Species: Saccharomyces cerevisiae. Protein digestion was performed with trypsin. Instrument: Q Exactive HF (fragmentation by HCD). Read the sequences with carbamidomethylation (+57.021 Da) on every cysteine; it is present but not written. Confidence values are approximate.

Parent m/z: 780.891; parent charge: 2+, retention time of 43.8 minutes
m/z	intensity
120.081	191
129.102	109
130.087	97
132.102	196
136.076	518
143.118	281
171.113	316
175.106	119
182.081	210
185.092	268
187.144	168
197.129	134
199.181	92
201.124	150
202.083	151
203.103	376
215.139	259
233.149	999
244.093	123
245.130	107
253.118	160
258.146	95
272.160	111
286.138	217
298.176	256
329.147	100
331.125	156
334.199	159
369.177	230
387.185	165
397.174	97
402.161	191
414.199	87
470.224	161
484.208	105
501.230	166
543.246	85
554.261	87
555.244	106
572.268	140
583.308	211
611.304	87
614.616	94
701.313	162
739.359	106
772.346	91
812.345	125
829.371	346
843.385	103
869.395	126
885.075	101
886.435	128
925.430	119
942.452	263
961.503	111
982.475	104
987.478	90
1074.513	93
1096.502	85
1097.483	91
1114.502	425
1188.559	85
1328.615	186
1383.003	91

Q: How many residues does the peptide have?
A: It has 15 residues.

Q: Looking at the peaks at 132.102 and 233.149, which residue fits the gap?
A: The residue mass of threonine (T) is 101.048, which matches the gap of 101.047.

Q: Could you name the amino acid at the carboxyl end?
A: Leucine or isoleucine (L/I)

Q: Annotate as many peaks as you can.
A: [(132.102, "y1+"), (143.118, "a2+"), (171.113, "b2+"), (185.092, "int(TT-H2O)"), (202.083, "int(SN)"), (203.103, "int(TT)"), (215.139, "y2-H2O+"), (233.149, "y2+"), (244.093, "int(NE)"), (258.146, "b3+"), (286.138, "int(LGD)"), (329.147, "int(AEQ)"), (331.125, "int(SNE)"), (334.199, "y3+"), (387.185, "int(GDLT)"), (402.161, "int(ASNE)"), (414.199, "int(QLGD)"), (484.208, "b5-NH3+"), (501.230, "b5+"), (554.261, "b6-H2O+"), (555.244, "b6-NH3+"), (572.268, "b6+"), (701.313, "b7+"), (812.345, "b8-NH3+"), (829.371, "b8+"), (925.430, "b9-NH3+"), (942.452, "b9+"), (1096.502, "b11-H2O+"), (1097.483, "b11-NH3+"), (1114.502, "b11+")]

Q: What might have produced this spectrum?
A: {"VASNEAEQLGDLTTL": "98%"}